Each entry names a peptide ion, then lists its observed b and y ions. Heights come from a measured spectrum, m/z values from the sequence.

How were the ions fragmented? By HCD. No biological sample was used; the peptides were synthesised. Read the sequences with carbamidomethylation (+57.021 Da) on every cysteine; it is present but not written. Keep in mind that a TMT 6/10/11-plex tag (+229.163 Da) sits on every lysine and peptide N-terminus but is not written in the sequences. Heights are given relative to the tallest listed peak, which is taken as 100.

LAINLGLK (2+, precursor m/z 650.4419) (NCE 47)
343.254	94	b1
376.276	51	y1
414.291	100	b2
489.360	13	y2
527.375	27	b3
546.381	30	y3
641.418	35	b4
659.465	12	y4
754.502	6	b5
773.508	10	y5
811.524	8	b6
886.592	3	y6
924.608	1	b7
957.629	4	y7

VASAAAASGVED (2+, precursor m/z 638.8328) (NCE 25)
134.045	6	y1
263.087	79	y2
362.156	9	y3
506.209	27	y5
558.345	15	b4
577.246	12	y6
629.382	39	b5
700.419	64	b6
771.456	88	b7
858.488	58	b8
915.510	100	b9
1014.578	100	b10

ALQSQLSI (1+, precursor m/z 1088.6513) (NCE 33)
219.134	2	y2
301.207	51	b1
332.218	1	y3
414.291	66	b2
460.277	1	y4
542.350	86	b3
629.382	45	b4
757.441	100	b5
870.525	60	b6
957.557	27	b7

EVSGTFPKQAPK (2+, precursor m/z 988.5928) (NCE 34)
359.213	45	b1
376.276	23	y1
458.281	25	b2
473.328	100	y2
544.366	28	y3
545.313	15	b3
563.871	27	y6 2+
602.335	10	b4
637.405	10	y7 2+
652.884	8	b8 2+
672.424	13	y4
687.929	3	y8 2+
703.382	31	b5
716.440	10	y9 2+
716.914	34	b9 2+
752.432	36	b10 2+
759.956	12	y10 2+
800.959	3	b11 2+
809.490	21	y11 2+
850.451	36	b6
1029.682	3	y5
1126.735	46	y6
1273.803	7	y7
1304.761	8	b8
1431.872	6	y9
1432.820	13	b9
1503.857	11	b10
1518.904	8	y10
1617.973	5	y11

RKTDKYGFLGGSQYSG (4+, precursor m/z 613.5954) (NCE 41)
163.071	100	y2
320.539	3	b4 3+
326.135	9	y3
372.268	2	b2 2+
386.271	7	b1
480.306	60	b4 2+
493.980	3	b6 3+
512.987	16	b7 3+
562.010	33	b8 3+
599.705	26	b9 3+
618.712	51	b10 3+
637.719	83	b11 3+
666.729	85	b12 3+
709.416	48	b13 3+
768.977	6	b7 2+
842.511	18	b8 2+
927.564	8	b10 2+
956.075	11	b11 2+
959.604	14	b4
999.591	13	b12 2+

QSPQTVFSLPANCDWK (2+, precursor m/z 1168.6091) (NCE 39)
358.229	74	b1
376.276	56	y1
445.261	70	b2
542.314	4	b3
562.355	100	y2
660.334	4	y9 2+
670.372	23	b4
677.382	12	y3
771.420	36	b5
837.413	12	y4
870.488	27	b6
951.456	10	y5
1017.557	15	b7
1022.493	5	y6
1104.589	21	b8
1119.545	51	y7
1217.673	7	b9
1232.630	6	y8